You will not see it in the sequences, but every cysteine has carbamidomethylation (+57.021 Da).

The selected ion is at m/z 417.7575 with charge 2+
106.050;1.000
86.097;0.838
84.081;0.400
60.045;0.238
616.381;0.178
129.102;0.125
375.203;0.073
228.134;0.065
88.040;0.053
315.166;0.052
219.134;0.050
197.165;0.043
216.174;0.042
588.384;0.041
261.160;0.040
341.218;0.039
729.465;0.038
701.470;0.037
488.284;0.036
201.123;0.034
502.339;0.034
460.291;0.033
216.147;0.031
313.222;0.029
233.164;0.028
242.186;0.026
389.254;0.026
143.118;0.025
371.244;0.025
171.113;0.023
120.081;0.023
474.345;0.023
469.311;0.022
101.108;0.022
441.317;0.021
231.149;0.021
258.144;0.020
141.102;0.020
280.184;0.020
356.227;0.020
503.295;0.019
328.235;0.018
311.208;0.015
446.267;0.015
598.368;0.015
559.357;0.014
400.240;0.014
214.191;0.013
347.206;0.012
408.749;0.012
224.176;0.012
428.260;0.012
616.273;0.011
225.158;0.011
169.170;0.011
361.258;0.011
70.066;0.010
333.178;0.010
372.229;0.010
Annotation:
mz,ion
106.050,y1
219.134,y2
333.178,y4
446.267,y5
242.186,b2
389.254,b3
502.339,b4
559.357,b5
280.184,b5 2+
616.381,b6
729.465,b7
88.040,y1-H2O
201.123,y2-H2O
258.144,y3-H2O
315.166,y4-H2O
224.176,b2-H2O
225.158,b2-NH3
371.244,b3-H2O
372.229,b3-NH3
598.368,b6-H2O
356.227,b7-H2O 2+
101.108,a1
214.191,a2
361.258,a3
474.345,a4
588.384,a6
701.470,a7
408.749,parent-H2O 2+
143.118,int IG-CO
171.113,int IG
228.134,int IGG
233.164,int LF-CO
261.160,int LF
341.218,int IGGL
375.203,int FIGG
60.045,imm(S)
84.081,imm(K-NH3)
86.097,imm(L/I)
120.081,imm(F)
Peptide: KLFIGGLS (prob. 0.99)
PTMs: none
Chemical formula: C40H67N9O10
Error: -0.8 ppm
Matched intensity: 87%
Bond coverage: 6 of 7
Observed mass: 833.500 Da
Peptide ends: one end was not made by the enzyme
Order not fixed by the main ion series: K1-L2

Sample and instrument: Sample from Homo sapiens. enzyme=trypsin.